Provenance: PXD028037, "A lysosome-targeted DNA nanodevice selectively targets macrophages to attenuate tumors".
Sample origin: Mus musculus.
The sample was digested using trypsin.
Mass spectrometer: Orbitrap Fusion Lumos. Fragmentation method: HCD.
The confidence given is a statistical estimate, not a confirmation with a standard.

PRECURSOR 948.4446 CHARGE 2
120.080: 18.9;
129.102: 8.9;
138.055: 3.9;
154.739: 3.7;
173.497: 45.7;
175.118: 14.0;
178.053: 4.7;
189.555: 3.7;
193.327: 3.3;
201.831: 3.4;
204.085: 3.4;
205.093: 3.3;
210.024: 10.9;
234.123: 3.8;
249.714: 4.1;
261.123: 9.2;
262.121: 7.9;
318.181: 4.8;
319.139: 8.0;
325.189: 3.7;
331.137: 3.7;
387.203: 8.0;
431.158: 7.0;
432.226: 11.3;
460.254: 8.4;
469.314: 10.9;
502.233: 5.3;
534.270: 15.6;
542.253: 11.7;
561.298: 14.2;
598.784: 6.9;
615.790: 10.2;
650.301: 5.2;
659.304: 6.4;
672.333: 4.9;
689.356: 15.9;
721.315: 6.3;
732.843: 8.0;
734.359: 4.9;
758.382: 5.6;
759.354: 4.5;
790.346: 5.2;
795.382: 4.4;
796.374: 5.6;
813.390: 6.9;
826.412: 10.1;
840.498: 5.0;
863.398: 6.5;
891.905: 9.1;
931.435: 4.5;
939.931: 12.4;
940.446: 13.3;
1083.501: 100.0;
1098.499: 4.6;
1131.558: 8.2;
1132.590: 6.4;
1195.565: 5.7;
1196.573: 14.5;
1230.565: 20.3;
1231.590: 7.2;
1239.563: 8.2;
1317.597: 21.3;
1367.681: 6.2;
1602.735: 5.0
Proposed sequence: LGFNFSFPC[Carbamidomethyl]HQTGLDR (confidence 0.99)
Modifications: carbamidomethylation on C9
Molecular formula: C85H122N24O24S
Mass error: -2.0 ppm
Explained intensity: 55%
From protein: Hexokinase-3 (Hk3, Q3TRM8)
Residues: 161-176
Taxon: Mus musculus
Assignments:
- 120.080: imm. F
- 175.118: y1
- 234.123: internal-FN-CO
- 262.121: internal-FN
- 318.181: b3
- 319.139: internal-GFN
- 432.226: b4
- 460.254: y4
- 542.253: y9^2
- 561.298: y5
- 615.790: y10^2
- 650.301: y11-H2O^2
- 659.304: y11^2
- 672.333: y6-NH3
- 689.356: y6
- 732.843: y12^2
- 795.382: b7-H2O
- 796.374: b7-NH3
- 813.390: b7
- 826.412: y7
- 863.398: y14^2
- 891.905: y15^2
- 939.931: p-NH3^2
- 1083.501: y9
- 1230.565: y10
- 1317.597: y11